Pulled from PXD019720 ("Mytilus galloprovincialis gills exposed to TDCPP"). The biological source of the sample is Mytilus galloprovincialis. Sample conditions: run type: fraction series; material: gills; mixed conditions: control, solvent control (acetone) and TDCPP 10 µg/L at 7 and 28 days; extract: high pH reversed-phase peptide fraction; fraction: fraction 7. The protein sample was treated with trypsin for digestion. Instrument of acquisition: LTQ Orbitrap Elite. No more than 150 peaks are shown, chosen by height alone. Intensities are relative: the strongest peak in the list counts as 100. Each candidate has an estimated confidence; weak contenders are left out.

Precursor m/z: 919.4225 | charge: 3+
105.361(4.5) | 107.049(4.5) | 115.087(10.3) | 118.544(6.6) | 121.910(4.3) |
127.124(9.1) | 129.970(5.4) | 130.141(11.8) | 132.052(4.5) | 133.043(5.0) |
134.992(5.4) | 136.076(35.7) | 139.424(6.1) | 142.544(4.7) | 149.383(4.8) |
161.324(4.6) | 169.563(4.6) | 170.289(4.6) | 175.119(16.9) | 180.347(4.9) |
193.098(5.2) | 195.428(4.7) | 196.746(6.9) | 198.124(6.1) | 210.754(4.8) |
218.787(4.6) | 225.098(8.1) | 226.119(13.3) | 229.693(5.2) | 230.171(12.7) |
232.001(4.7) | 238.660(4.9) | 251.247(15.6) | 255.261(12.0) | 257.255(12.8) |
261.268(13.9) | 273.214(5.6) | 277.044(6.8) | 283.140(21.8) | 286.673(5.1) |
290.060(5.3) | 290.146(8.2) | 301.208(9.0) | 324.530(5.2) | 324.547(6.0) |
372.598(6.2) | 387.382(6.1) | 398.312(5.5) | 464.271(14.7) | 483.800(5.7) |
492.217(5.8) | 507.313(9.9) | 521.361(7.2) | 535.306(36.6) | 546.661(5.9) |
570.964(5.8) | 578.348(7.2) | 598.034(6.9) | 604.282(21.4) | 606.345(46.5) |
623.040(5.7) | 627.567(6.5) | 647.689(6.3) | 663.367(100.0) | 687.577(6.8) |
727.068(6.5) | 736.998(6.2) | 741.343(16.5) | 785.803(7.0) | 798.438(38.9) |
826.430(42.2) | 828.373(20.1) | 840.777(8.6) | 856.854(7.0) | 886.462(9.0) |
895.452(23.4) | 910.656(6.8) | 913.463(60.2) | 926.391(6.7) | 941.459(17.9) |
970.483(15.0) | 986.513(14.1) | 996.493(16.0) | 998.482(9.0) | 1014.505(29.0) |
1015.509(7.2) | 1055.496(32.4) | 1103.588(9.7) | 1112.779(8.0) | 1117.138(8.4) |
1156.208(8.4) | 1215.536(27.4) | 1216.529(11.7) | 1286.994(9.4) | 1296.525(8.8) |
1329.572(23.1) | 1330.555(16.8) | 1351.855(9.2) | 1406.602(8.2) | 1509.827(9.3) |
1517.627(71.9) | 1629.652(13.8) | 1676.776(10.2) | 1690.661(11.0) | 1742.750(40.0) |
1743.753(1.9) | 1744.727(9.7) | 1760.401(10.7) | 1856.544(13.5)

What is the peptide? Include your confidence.
  [TMT6plex]-AYAAGYSTPQGMNC[Carbamidomethyl]GGISHQWDR (firm)

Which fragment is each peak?
175.12 → y1
290.15 → y2
604.28 → y4
741.34 → y5
828.37 → y6
941.46 → y7
998.48 → y8
1055.50 → y9
1215.54 → y10
1329.57 → y11
1517.63 → y13
1742.75 → y15
301.21 → b1
464.27 → b2
535.31 → b3
606.35 → b4
663.37 → b5
826.43 → b6
913.46 → b7
1014.51 → b8
895.45 → b7-H2O
996.49 → b8-H2O
273.21 → a1
507.31 → a3
578.35 → a4
798.44 → a6
986.51 → a8
198.12 → internal PQ-CO
225.10 → internal SH
226.12 → internal PQ
283.14 → internal PQG
133.04 → immonium C(cam)
136.08 → immonium Y
230.17 → cleaved tag
127.12 → reporter ion
130.14 → reporter ion
1015.51 → b8 13C
1216.53 → y10 13C
1743.75 → y15 13C

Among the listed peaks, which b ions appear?
b1, b2, b3, b4, b5, b6, b7 and b8.

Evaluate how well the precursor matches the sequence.
The m/z calculates to 919.4217, so the error is +0.8 ppm.

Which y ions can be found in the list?
y1, y2, y4, y5, y6, y7, y8, y9, y10, y11, y13 and y15.

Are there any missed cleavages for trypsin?
The peptide contains none.